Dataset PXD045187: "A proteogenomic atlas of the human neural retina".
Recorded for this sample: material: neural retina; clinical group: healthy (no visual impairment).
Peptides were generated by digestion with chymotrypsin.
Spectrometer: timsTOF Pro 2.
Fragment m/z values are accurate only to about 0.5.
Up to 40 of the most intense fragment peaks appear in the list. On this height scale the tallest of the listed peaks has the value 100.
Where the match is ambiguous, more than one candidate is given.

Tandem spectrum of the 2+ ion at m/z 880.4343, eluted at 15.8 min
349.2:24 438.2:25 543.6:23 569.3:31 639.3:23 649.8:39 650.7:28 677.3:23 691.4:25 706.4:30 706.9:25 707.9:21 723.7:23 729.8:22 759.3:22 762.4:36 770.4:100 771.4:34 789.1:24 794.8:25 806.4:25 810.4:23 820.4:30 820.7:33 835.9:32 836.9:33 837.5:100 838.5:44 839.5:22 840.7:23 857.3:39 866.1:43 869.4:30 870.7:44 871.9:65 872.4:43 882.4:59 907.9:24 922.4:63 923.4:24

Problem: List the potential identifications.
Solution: RLPKNETDESQIQMA, confident

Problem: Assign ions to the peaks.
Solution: 349.2 y3, 677.3 y6, 806.4 y7

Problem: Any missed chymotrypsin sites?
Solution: No.